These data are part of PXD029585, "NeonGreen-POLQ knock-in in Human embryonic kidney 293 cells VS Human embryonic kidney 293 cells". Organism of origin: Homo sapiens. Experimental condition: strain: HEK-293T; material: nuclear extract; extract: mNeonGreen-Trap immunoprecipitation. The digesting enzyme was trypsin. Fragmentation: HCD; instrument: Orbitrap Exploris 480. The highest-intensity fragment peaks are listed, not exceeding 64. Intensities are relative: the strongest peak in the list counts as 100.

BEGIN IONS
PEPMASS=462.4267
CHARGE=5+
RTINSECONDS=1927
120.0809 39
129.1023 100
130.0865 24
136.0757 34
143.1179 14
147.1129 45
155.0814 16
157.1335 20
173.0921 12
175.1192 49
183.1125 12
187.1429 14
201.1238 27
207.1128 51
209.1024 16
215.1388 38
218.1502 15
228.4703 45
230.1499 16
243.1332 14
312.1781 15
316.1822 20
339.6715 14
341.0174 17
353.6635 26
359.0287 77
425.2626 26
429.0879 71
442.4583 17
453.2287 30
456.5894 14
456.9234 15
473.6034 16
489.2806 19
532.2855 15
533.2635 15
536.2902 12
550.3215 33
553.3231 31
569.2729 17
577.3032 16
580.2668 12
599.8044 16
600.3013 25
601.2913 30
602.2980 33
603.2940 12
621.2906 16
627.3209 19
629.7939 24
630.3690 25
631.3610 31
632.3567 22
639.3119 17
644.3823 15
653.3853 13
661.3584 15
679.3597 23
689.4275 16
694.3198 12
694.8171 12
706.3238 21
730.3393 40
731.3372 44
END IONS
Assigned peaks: 129.10 (y1-H2O), 130.09 (y1-NH3), 147.11 (y1), 215.14 (a2), 243.13 (b2), 550.32 (y5), 627.32 (b12-H2O++), 661.36 (y6-H2O), 679.36 (y6)
Top candidate: LEVDSHSLHGPVNDEESSTKK
Chance of being right: 60%
Close rivals: another sequence or form [40%]
Neutral mass: 2307.097 Da